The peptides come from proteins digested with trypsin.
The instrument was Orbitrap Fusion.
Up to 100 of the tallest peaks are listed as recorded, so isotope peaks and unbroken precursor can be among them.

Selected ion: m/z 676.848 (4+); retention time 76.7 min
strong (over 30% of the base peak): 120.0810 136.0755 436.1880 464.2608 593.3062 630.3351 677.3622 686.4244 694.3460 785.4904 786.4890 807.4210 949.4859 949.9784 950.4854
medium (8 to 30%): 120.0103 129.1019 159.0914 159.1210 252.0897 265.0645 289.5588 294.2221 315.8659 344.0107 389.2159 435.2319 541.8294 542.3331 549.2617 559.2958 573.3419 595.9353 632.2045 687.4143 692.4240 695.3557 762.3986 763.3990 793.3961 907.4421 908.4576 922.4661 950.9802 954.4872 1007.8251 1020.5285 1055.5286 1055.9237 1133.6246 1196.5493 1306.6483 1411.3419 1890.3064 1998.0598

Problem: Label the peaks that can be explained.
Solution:
464.2608 → y4
593.3062 → y5 +E
694.3460 → y6 +T
807.4210 → y7 +L
922.4661 → y8 +D
559.2958 → b5
630.3351 → b6 +A
793.3961 → b7 +Y
907.4421 → b9 +GG
1020.5285 → b10 +L
1133.6246 → b11 +L
762.3986 → b14++ +KDF
949.4859 → b18++
120.0810 → immonium F
136.0755 → immonium Y
695.3557 → y6 isotope

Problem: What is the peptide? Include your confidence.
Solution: RTPFGAYGGLLKDFSATDLTEFAAR
Certainty: 99%

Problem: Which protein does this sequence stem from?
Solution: 3-ketoacyl-CoA thiolase, mitochondrial (Acaa2, Q8BWT1), residues 14 to 38.

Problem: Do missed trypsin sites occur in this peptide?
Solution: Yes: after R1 and K12 (2 in all).

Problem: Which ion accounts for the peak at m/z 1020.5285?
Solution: The annotation at m/z 1020.5285 is b10, which stands for the first 10 residues (RTPFGAYGGL), charge 1+.